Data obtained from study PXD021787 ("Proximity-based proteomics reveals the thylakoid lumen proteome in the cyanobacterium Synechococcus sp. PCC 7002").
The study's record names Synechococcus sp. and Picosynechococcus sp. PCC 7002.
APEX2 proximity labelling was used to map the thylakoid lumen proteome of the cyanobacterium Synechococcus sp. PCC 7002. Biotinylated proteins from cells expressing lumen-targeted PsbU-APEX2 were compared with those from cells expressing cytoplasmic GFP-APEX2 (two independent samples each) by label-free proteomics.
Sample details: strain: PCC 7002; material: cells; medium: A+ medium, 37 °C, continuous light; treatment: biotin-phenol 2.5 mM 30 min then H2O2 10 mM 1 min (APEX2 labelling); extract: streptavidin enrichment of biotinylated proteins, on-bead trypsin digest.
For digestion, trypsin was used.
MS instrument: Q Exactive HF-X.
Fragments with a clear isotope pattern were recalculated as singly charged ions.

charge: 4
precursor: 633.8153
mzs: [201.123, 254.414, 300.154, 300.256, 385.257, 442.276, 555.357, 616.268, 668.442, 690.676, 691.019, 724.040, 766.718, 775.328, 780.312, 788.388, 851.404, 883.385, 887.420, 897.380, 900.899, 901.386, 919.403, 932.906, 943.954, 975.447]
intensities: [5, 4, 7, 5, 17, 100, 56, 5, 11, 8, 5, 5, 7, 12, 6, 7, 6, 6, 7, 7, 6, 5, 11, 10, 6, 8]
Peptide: GLEVGM[+15.9949]AHGYFLYGPFALLGPLR with a calcium ion in place of two protons (+37.947 Da) (unlocalised) - 35%; else something else - 65%
Measured neutral mass: 2531.232 Da
Peak labels: 385.257 y3+; 442.276 y4+; 555.357 y5+; 668.442 y6+; 775.328 b14++; 897.380 b16++; 932.906 b17++